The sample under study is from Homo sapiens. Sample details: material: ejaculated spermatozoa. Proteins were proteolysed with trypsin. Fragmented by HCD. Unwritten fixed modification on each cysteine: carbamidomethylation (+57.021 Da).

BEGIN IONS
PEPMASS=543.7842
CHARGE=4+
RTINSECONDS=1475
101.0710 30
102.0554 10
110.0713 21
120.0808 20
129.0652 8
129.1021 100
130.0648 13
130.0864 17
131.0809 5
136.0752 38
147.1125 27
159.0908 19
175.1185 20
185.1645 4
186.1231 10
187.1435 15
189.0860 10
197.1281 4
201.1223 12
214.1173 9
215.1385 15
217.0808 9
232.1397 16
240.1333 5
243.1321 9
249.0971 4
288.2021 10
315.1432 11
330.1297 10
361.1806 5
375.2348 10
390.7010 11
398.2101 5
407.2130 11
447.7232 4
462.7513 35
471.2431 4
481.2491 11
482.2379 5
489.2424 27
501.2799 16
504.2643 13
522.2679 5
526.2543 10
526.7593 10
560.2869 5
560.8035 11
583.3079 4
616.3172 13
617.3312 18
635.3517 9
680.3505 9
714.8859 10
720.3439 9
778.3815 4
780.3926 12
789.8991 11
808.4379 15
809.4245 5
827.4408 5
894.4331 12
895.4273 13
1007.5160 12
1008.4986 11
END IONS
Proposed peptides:
1. SKQHLGGSQQ[Deamidated]LLNYKQEGR - weak, 50%
2. SKQHLGGSQ[Deamidated]QLLNYKQEGR - weak, 45%
Organism: Homo sapiens
Ions assigned (first sequence): 175.12 [y(1)], 232.14 [y(2)], 361.18 [y(3)], 489.24 [y(4)], 617.33 [y(5)], 780.39 [y(6)], 390.70 [y(6)^2], 894.43 [y(7)], 447.72 [y(7)^2], 1007.52 [y(8)], 504.26 [y(8)^2], 560.80 [y(9)^2], 789.90 [y(14)^2], 481.25 [b(4)], 398.21 [b(8)^2], 526.76 [b(10)^2], 583.31 [b(11)^2], 778.38 [b(14)^2], 616.32 [y(10)-H2O^2], 680.35 [y(11)-H2O^2], 101.07 [immonium Q], 102.06 [immonium E], 110.07 [immonium H], 136.08 [immonium Y]